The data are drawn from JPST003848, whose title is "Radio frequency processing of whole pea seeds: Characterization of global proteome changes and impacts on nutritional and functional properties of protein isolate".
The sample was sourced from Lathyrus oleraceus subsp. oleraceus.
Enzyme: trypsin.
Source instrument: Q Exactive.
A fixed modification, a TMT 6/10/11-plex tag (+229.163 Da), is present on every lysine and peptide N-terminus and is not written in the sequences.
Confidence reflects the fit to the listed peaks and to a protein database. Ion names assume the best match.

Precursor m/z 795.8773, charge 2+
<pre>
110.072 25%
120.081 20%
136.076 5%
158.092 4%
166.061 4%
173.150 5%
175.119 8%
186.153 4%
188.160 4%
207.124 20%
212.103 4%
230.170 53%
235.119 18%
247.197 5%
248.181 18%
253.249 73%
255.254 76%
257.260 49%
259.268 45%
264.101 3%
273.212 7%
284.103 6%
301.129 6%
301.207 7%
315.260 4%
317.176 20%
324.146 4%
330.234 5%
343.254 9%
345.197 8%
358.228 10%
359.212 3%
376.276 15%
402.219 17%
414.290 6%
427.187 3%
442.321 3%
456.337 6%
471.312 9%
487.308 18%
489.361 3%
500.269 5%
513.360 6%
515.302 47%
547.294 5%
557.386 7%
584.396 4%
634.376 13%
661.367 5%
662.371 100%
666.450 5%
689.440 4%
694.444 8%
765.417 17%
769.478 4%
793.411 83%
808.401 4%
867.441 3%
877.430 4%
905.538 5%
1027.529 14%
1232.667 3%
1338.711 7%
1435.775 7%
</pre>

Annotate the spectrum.
  264.101 y(2) +MN
  345.197 b(1) +D
  402.219 b(2) +G
  515.302 b(3) +I
  662.371 b(4) +F
  793.411 b(5) +M
  1027.529 b(7) +PH
  487.308 a(3)
  634.376 a(4)
  765.417 a(5)
  110.072 imm. H
  120.081 imm. F
  230.170 tag ion

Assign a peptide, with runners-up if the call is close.
DGIFMPHWNMN (very strong)